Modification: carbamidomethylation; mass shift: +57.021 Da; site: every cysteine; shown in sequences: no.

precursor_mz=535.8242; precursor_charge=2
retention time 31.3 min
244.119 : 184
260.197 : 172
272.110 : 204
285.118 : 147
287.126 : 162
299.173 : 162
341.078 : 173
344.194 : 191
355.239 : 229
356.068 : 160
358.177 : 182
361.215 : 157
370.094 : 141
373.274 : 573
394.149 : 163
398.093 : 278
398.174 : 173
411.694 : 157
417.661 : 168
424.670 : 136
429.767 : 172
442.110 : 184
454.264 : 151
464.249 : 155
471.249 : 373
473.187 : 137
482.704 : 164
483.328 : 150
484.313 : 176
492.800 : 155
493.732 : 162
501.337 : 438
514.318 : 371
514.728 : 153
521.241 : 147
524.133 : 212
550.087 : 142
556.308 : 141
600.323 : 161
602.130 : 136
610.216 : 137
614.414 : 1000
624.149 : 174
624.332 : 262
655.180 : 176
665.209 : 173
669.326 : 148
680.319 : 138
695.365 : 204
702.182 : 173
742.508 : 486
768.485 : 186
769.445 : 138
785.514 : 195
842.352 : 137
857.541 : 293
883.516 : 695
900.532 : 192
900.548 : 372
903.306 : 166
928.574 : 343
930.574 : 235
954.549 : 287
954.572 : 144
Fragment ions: 260.197 = y2 | 373.274 = y3 | 501.337 = y4 | 614.414 = y5 | 785.514 = y6 | 900.548 = y7 | 483.328 = y4-H2O | 484.313 = y4-NH3 | 768.485 = y6-NH3 | 883.516 = y7-NH3 | 954.572 = y8-NH3 | 454.264 = b8-NH3++ | 471.249 = int ADK[Carbamyl]I
Assignment: VADK[Carbamyl]IQLIK [0.90]
Mods: carbamylation on K4; Mass error: -14.6 ppm; Neutral mass: 1069.634 Da

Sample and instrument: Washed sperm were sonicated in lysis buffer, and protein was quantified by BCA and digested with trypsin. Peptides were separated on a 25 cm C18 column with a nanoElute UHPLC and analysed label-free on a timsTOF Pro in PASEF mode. Sample details: organism: Macaca fascicularis; material: sperm. Protein cleavage by trypsin. The experiment used timsTOF Pro as its mass spectrometer.